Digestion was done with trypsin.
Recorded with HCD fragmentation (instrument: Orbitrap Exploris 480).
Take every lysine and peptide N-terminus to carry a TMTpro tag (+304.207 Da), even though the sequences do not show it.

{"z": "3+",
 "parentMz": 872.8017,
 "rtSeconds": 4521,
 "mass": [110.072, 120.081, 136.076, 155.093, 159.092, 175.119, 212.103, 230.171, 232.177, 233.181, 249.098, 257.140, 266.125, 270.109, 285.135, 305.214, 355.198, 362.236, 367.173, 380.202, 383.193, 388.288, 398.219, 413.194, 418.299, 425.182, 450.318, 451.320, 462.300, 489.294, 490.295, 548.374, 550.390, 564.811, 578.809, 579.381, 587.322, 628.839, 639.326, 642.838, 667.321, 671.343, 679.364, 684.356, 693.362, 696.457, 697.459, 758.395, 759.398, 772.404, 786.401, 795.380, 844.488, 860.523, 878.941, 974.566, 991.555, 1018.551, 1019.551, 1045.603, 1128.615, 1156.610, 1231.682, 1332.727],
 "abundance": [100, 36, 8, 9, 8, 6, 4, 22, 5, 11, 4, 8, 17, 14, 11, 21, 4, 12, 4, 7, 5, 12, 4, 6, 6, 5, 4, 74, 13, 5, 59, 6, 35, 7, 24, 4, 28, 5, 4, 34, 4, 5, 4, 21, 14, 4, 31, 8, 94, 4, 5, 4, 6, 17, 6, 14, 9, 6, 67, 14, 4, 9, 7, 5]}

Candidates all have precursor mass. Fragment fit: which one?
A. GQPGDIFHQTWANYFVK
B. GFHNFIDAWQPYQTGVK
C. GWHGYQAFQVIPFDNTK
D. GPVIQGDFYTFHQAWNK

A.

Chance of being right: 99%
Fragment assignments: imm(H) 110.072, b5 759.398, y1 451.320, b7 1019.551, b2 490.295, imm(F) 120.081, y2 550.390, b9^2 642.838, y3 697.459, b8^2 578.809, b10-H2O^2 684.356, cleaved tag 305.214, y4 860.523, internal HQ 266.125, b10^2 693.362, y6 1045.603, y5 974.566, internal PGD 270.109, a2 462.300, b1 362.236, internal FH 285.135, a7 991.555, b8 1156.610, imm(Y) 136.076, imm(W) 159.092, internal FH-CO 257.140, y7 1231.682, internal FHQ 413.194, b13^2 878.941, b11^2 786.401, internal NYF 425.182, y8 1332.727, internal PGDI 383.193, internal PGDIFH 667.321, a8 1128.615, internal HQT 367.173, internal IFH 398.219